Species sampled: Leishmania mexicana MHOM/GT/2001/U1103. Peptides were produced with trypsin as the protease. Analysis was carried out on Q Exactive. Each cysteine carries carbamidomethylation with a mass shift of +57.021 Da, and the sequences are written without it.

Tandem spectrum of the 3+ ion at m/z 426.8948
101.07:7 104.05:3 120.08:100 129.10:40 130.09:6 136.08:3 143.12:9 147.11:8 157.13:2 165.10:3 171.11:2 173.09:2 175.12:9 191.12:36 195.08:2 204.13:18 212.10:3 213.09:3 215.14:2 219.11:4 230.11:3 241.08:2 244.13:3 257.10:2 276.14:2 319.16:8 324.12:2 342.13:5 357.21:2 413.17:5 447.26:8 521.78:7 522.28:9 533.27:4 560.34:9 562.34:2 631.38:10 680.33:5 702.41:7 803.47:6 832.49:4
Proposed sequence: AFQETAALKDGK
Confidence in the match: 99%
Not ruled out: none in contention
Modifications: none
Calculated monoisotopic mass: 1277.6616 Da
Error: +0.8 ppm
Backbone bonds with an ion: 9 of 11
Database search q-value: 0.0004
Protein's organism: Leishmania mexicana
Marked peaks:
101.07 7 imm(Q)
104.05 3 unassigned
120.08 100 imm(F)
129.10 40 y1-18
130.09 6 y1-17
136.08 3 unassigned
143.12 9 unassigned
147.11 8 y1
157.13 2 unassigned
165.10 3 unassigned
171.11 2 unassigned
173.09 2 internal-TA
175.12 9 unassigned
191.12 36 a2
195.08 2 unassigned
204.13 18 y2
212.10 3 unassigned
213.09 3 unassigned
215.14 2 unassigned
219.11 4 b2
230.11 3 unassigned
241.08 2 unassigned
244.13 3 internal-KD
257.10 2 unassigned
276.14 2 internal-FQ
319.16 8 y3
324.12 2 unassigned
342.13 5 unassigned
357.21 2 internal-LKD
413.17 5 unassigned
447.26 8 y4
521.78 7 y10-18^2
522.28 9 y10-17^2
533.27 4 unassigned
560.34 9 y5
562.34 2 unassigned
631.38 10 y6
680.33 5 unassigned
702.41 7 y7
803.47 6 y8
832.49 4 unassigned